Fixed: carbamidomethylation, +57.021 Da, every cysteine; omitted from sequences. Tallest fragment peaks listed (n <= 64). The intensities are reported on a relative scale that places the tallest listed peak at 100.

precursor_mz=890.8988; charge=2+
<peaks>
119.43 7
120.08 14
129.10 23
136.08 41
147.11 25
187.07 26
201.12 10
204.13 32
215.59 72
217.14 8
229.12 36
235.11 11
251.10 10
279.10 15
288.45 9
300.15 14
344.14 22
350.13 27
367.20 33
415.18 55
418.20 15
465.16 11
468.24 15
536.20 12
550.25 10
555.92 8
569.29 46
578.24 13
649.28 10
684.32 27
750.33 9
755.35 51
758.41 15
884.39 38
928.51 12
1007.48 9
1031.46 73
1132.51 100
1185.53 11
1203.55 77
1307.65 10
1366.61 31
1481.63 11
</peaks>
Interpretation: ADIDYATFEADTTYGK (confident)
Formula: C79H113N17O30
Calculated monoisotopic mass: 1779.7839 Da
Mass error: -0.5 ppm
Backbone bonds with an ion: 14 of 15
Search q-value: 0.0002
Neutral mass: 1779.783 Da
Peak identities: 147.11 [y1+], 204.13 [y2+], 367.20 [y3+], 468.24 [y4+], 569.29 [y5+], 684.32 [y6+], 755.35 [y7+], 884.39 [y8+], 1031.46 [y9+], 1132.51 [y10+], 1203.55 [y11+], 1366.61 [y12+], 1481.63 [y13+], 187.07 [b2+], 300.15 [b3+], 415.18 [b4+], 578.24 [b5+], 649.28 [b6+], 750.33 [b7+], 129.10 [y1-H2O+], 1185.53 [y11-H2O+], 550.25 [a5+], 201.12 [DI-CO internal], 229.12 [DI internal], 235.11 [YA internal], 251.10 [DY-CO internal], 279.10 [DY internal], 344.14 [DID internal], 350.13 [DYA internal], 120.08 [imm. F], 136.08 [imm. Y]

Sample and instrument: Enzymatic digestion was performed using trypsin.